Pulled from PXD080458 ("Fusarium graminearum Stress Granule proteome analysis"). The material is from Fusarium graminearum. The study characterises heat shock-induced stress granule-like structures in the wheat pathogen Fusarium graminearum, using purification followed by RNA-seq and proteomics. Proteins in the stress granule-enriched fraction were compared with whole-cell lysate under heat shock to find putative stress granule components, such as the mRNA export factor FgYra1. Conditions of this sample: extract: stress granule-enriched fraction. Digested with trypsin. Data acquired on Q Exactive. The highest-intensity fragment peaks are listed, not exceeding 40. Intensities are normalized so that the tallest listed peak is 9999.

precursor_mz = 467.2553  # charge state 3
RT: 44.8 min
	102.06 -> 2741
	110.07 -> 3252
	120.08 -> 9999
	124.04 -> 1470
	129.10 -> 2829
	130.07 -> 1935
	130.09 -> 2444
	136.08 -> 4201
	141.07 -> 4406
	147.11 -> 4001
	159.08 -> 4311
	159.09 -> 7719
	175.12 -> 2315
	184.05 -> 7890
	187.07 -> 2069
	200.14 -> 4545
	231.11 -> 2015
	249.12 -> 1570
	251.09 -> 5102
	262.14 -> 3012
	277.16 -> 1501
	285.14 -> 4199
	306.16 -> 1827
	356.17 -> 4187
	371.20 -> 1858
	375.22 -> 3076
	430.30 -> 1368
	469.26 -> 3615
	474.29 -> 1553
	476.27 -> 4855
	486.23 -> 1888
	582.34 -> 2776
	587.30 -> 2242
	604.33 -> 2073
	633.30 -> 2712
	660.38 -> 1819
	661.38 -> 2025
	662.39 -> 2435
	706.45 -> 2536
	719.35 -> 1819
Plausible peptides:
#1 FHAILVDQGLMR [99%]
Modifications: none; Calculated monoisotopic mass: 1398.7442 Da; Share of listed intensity explained: 34%; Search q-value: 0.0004; Neutral mass: 1398.744 Da
Ion assignments: y1 = 175.12; y2 = 306.16; y4 = 476.27; y5 = 604.33; y6 = 719.35; b2 = 285.14; b3 = 356.17; b4 = 469.26; b5 = 582.34; y5-NH3 = 587.30; imm(H) = 110.07; imm(F) = 120.08